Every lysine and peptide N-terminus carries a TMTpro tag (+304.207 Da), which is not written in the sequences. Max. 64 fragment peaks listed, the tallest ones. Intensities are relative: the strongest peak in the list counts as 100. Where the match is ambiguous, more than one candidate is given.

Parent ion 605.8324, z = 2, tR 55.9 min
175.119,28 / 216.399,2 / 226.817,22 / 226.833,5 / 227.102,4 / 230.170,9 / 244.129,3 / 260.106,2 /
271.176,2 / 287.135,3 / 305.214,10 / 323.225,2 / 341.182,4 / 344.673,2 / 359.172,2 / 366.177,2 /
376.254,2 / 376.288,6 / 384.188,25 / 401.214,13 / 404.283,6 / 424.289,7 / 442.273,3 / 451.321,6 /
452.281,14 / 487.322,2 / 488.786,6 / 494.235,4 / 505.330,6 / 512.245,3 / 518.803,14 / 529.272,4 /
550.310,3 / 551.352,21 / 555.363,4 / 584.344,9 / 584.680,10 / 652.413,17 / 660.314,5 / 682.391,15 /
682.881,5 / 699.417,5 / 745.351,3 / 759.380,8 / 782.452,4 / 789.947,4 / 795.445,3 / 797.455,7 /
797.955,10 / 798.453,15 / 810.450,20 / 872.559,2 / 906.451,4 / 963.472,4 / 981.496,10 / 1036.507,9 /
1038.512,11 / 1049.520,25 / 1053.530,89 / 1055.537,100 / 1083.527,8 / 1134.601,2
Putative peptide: FVMQPER, probability 98%
Chemical formula: C48[13C]7H88N12[15N]2O14S; Calculated monoisotopic mass: 1209.6501 Da; Matched intensity: 28%; Backbone bonds with an ion: 5 of 6; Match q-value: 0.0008; Observed mass: 1209.650 Da
Peak identities: 175.119 = y1 | 401.214 = y3 | 529.272 = y4 | 660.314 = y5 | 759.380 = y6 | 452.281 = b1 | 551.352 = b2 | 682.391 = b3 | 810.450 = b4 | 287.135 = y2-NH3 | 384.188 = y3-NH3 | 512.245 = y4-NH3 | 424.289 = a1 | 782.452 = a4 | 359.172 = VMQ internal | 305.214 = intact tag

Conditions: Digested with trypsin. The mass spectrometer used for acquisition was Orbitrap Fusion Lumos.